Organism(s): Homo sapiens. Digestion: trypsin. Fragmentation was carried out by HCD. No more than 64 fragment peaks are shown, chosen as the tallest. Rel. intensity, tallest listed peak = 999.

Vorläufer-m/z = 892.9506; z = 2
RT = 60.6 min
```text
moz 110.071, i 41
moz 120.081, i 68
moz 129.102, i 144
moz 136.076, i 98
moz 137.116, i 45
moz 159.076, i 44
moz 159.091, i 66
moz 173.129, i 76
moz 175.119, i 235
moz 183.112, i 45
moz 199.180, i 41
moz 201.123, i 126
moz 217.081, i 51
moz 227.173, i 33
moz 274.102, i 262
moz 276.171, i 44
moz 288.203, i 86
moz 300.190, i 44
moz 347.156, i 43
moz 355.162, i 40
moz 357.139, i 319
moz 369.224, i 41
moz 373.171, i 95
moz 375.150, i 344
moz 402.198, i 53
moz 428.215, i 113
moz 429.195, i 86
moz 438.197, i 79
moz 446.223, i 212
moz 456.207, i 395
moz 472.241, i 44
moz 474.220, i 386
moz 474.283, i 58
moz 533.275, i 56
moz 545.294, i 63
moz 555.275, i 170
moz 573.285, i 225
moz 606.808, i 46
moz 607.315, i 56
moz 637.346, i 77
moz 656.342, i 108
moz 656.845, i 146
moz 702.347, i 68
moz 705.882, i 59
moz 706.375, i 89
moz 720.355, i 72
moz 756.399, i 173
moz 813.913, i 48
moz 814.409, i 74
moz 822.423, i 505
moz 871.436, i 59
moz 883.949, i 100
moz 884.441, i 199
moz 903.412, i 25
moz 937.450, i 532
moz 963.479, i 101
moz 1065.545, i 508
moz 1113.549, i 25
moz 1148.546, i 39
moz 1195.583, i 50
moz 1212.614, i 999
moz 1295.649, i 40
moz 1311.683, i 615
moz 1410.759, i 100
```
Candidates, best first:
1. TGDTVVFKDGQYWIR, very strong, 99%
Mods: none; Theoretical neutral mass: 1783.8893 Da; Error: -1.5 ppm; Bonds covered: 12 of 14; Source protein: Malonate--CoA ligase ACSF3, mitochondrial (ACSF3, Q4G176); Position in protein: 455-469; Order not fixed by the main ion series: T1-G2, G10-Q11
Peak identities:
* 1212.614 = y9
* 1311.683 = y10
* 937.450 = y7
* 1065.545 = y8
* 822.423 = y6
* 456.207 = b5-18
* 474.220 = b5
* 375.150 = b4
* 357.139 = b4-18
* 274.102 = b3
* 175.119 = y1
* 573.285 = b6
* 446.223 = a5
* 884.441 = precursor-17^2
* 756.399 = y12^2
* 555.275 = b6-18
* 656.845 = y10^2 isotope
* 201.123 = TV internal
* 656.342 = y10^2
* 963.479 = b9
* 883.949 = precursor-18^2
* 1410.759 = y11
* 136.076 = Y immonium
* 373.171 = GDTV internal
* 288.203 = y2
* 637.346 = y4
* 173.129 = TV-28 internal
* 814.409 = y13^2 isotope
* 720.355 = b7
* 702.347 = b7-18
* 120.081 = F immonium
* 159.091 = W immonium
* 545.294 = a6
* 705.882 = y11^2
* 474.283 = y3
* 533.275 = y8^2
* 607.315 = y9^2 isotope
* 217.081 = DT internal
* 1195.583 = y9-17
* 813.913 = y13^2
* 606.808 = y9^2
* 183.112 = TV-18 internal
* 159.076 = b2
* 276.171 = FK internal
* 300.190 = TVV internal
* 347.156 = a4
* 1148.546 = b11